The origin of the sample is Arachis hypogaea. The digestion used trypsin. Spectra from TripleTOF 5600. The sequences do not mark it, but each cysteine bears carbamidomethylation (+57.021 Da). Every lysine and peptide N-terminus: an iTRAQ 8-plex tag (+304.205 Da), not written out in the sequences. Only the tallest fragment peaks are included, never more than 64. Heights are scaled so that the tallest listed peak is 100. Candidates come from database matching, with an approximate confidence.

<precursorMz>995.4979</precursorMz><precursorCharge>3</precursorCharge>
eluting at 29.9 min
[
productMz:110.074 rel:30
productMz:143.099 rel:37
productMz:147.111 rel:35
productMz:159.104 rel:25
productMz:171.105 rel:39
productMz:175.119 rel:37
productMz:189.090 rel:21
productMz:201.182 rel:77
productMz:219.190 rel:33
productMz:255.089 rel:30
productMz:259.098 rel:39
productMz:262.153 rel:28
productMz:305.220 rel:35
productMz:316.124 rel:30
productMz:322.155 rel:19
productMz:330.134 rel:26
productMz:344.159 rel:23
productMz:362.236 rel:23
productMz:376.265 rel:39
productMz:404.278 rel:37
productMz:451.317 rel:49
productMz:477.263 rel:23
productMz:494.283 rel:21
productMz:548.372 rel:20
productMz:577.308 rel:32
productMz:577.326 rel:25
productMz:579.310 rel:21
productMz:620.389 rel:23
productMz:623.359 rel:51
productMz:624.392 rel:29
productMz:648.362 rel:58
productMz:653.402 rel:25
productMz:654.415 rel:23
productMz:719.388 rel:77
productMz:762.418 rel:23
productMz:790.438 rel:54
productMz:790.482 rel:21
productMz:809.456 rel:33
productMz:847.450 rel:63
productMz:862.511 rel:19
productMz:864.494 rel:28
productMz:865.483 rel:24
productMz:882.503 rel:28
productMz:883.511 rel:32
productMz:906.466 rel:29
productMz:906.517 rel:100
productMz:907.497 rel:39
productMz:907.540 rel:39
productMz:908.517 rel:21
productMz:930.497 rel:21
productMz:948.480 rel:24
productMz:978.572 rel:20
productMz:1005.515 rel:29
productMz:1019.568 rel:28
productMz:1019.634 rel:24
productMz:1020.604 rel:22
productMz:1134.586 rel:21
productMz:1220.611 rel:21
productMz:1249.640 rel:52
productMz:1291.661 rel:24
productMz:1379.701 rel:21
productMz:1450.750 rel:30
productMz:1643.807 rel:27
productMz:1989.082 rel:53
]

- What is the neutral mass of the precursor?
  By the relation M = (m/z − 1.00728) × 3, M is 2983.472 Da.

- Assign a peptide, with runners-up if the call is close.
  ASNAAAGTGSQAEDAEDDLPSVTFISR (confidence 90%)

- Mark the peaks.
  906.52 (y8), 719.39 (b5), 847.45 (b7), 648.36 (b4), 790.44 (b6), 1249.64 (y11), 623.36 (y5), 175.12 (y1), 809.46 (y7), 1005.52 (b9), 262.15 (y2), 1019.57 (y9), 577.33 (b3), 1291.66 (b12), 344.16 (internal SNAA), 1220.61 (b11), 930.50 (b8-H2O)